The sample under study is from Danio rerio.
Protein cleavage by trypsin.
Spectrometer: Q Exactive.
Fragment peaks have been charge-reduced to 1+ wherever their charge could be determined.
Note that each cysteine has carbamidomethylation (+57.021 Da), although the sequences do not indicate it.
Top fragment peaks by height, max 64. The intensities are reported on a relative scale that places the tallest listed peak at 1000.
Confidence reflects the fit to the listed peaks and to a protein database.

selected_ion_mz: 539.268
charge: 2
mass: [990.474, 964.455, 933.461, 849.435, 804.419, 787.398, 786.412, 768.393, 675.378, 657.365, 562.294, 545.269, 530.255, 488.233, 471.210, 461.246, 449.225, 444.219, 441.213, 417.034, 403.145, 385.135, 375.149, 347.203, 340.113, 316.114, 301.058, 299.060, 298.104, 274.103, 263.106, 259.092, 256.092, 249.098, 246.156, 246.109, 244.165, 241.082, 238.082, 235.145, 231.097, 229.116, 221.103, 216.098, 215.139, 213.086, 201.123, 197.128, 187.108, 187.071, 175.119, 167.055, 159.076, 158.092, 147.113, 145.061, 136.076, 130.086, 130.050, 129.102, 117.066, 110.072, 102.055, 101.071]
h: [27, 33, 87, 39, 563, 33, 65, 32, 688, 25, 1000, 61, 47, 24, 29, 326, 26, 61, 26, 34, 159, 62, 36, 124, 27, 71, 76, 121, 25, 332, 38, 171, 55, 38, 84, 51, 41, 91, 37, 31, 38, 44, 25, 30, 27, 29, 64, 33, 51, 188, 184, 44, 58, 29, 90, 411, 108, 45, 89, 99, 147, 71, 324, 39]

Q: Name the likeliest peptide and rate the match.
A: SGEELTNTAR [90%]

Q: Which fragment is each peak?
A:
175.119	y1+
246.156	y2+
347.203	y3+
461.246	y4+
562.294	y5+
675.378	y6+
804.419	y7+
933.461	y8+
145.061	b2+
274.103	b3+
403.145	b4+
158.092	y1-NH3+
444.219	y4-NH3+
545.269	y5-NH3+
657.365	y6-H2O+
786.412	y7-H2O+
787.398	y7-NH3+
256.092	b3-H2O+
385.135	b4-H2O+
117.066	a2+
246.109	a3+
375.149	a4+
530.255	precursor-H2O++
159.076	GE-CO internal
187.071	GE internal
197.128	LT-H2O internal
215.139	LT internal
216.098	TN internal
231.097	EE-CO internal
241.082	EE-H2O internal
259.092	EE internal
298.104	GEE-H2O internal
316.114	GEE internal
102.055	imm E